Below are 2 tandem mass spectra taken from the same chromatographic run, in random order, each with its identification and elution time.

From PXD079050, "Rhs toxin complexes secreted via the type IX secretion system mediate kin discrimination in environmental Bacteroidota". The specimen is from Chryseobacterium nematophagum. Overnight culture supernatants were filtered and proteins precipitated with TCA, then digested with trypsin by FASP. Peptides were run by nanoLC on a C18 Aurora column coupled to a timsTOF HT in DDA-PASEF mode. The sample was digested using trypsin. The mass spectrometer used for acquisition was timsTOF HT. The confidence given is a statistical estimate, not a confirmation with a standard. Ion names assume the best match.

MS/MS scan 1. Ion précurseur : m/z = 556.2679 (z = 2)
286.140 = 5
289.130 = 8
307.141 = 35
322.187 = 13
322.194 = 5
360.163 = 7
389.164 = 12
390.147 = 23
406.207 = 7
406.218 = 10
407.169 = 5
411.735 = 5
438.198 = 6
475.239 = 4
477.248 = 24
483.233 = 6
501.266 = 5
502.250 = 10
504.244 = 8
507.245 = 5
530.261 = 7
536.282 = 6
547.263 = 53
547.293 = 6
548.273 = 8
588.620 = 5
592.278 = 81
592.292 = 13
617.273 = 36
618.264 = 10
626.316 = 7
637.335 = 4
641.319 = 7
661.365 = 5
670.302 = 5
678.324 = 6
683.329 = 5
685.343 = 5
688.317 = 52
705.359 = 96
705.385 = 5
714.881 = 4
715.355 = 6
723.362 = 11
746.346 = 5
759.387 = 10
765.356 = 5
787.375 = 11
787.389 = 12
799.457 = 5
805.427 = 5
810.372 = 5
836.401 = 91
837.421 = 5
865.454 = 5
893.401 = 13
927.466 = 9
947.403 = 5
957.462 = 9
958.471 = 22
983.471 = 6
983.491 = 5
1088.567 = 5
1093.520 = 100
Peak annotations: y2 at 307.141 | y3 at 406.207 | y4 at 477.248 | y5 at 592.278 | y6 at 705.359 | y7 at 836.401 | y8 at 983.471 | b3 at 407.169 | y8-H2O 2+ at 483.233 | b3-H2O at 389.164 | b3-NH3 at 390.147 | b4-H2O at 502.250 | b5-H2O at 617.273 | b5-NH3 at 618.264 | b6-H2O at 688.317 | b7-H2O at 787.375 | b8-H2O at 947.403 | prec-H2O 2+ at 547.263 | internal-DAV at 286.140
Candidate sequences:
- QFMLDAVC[Carbamidomethyl]K [confident, 99%]
Recorded at 43.8 min

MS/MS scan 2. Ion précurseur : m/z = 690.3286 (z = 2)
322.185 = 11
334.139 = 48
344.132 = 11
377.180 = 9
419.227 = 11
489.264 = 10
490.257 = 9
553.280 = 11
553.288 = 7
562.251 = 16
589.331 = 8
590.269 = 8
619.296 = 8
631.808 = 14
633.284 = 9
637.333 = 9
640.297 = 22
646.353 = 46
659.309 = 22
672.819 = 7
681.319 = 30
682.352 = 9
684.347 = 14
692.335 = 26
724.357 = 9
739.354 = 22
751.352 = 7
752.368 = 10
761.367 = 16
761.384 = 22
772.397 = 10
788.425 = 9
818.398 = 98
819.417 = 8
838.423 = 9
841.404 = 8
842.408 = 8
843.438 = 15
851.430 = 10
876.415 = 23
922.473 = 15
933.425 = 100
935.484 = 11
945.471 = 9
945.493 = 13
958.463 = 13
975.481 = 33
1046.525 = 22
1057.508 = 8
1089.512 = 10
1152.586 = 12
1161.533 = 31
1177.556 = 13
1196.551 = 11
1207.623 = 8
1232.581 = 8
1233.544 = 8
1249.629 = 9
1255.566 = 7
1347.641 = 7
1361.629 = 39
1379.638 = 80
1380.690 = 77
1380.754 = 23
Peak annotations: y3 at 377.180 | y4 at 490.257 | y5 at 589.331 | y6 at 646.353 | y7 at 761.384 | y8 at 818.398 | y9 at 933.425 | y10 at 1046.525 | y11 at 1161.533 | y12 at 1232.581 | b3 at 334.139 | b5 at 562.251 | prec-H2O 2+ at 681.319 | prec at 1379.638
Candidate sequences:
- FADLDGN[Deamidated]GVIDSR [confident, 99%]
Recorded at 36.8 min